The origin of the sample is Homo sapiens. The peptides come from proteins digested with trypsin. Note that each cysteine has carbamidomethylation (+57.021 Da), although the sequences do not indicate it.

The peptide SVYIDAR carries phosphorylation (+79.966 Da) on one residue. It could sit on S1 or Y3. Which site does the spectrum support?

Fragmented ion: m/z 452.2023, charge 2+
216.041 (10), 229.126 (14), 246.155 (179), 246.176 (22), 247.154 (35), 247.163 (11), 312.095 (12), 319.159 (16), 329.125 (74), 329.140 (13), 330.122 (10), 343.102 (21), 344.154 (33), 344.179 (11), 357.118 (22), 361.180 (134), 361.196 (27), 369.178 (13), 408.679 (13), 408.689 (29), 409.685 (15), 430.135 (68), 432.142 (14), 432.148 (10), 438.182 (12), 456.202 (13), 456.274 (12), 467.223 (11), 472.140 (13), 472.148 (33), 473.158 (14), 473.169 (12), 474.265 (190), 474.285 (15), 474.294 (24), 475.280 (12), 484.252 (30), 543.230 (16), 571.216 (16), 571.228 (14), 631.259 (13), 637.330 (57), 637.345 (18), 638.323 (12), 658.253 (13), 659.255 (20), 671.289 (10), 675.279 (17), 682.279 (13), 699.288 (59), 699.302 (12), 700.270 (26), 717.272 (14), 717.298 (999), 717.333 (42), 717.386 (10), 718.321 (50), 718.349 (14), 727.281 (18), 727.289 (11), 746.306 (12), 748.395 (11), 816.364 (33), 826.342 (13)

The modification is located at Y3, i.e. SVY(+79.97)IDAR. The signal assigned to y6^2 at 408.689, y5 at 717.298 and y6 at 816.364 is compatible with Y3 and not with S1.

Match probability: 99%
Fragment matches: 246.155 (y2) | 361.180 (y3) | 474.265 (y4) | 717.298 (y5) | 816.364 (y6) | 408.689 (y6^2) | 430.135 (b3) | 543.230 (b4) | 658.253 (b5) | 229.126 (y2-NH3) | 344.154 (y3-NH3) | 699.288 (y5-H2O) | 700.270 (y5-NH3) | 329.125 (internal Y(+79.97)I-CO) | 357.118 (internal Y(+79.97)I) | 472.148 (internal Y(+79.97)ID) | 571.216 (internal VY(+79.97)ID) | 216.041 (immonium Y(ph))